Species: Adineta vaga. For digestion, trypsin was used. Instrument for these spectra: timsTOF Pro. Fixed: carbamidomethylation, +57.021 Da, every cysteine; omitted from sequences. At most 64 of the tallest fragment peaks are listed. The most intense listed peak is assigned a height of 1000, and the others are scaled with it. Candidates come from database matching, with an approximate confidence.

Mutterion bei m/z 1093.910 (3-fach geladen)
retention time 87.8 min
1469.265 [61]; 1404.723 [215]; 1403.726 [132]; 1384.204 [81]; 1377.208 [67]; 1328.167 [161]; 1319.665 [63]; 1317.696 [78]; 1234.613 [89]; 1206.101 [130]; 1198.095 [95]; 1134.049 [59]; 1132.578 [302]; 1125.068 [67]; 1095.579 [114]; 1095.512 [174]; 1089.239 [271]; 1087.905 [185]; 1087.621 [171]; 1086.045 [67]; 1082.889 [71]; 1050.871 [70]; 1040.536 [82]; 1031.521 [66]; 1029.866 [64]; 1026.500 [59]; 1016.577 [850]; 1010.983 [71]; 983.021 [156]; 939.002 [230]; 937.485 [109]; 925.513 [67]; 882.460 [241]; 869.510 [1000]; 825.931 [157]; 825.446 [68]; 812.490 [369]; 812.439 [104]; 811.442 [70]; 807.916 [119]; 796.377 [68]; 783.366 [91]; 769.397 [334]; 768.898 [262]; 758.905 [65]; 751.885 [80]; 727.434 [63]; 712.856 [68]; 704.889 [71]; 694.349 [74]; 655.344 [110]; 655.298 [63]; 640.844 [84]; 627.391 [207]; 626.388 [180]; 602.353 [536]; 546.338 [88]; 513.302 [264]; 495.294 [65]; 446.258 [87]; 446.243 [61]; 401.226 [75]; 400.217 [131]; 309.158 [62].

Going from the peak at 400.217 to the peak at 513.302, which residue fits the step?
Here the gap is 113.085, a match for leucine or isoleucine (L/I) with its residue mass of 113.084.

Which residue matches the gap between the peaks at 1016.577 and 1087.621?
Observed difference: 71.044. Matching residue: alanine (A). Residue mass: 71.037.

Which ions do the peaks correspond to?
{"y4+": 446.26, "y6+ +GV": 602.35, "y8+ +PI": 812.49, "y9+ +G": 869.51, "y10+ +F": 1016.58, "y11+ +A": 1087.62, "y14+ +SDN": 1403.73, "y15++ +L": 758.91, "y26++": 1384.20, "y28++ +GL": 1469.27, "b4+": 400.22, "b5+ +L": 513.30, "b6+ +I": 626.39, "b7+ +T": 727.43, "b14++": 768.90, "b15++ +I": 825.45, "b16++ +N": 882.46, "b17++ +L": 939.00, "b21++": 1132.58, "b22++ +F": 1206.10, "b23++ +G": 1234.61, "b5-H2O+": 495.29, "b10-H2O+": 1040.54, "b19-NH3++": 1031.52, "p-H2O+++": 1087.91, "b14++ M+1": 769.40, "y14+ M+1": 1404.72}

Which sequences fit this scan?
LTQGLITNGCHIVEINLSDNAFGPIGVEGLK
Estimated probability: 99%
Lower-ranked matches: n/a

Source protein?
Translation initiation factor 3 N-terminal domain-containing protein (XAT740_LOCUS25735, A0A814ZDN0, Adineta ricciae), residues 96 to 126 (shared; other genes: 2).

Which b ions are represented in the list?
b4, b5, b6, b7, b14, b15, b16, b17, b21, b22 and b23.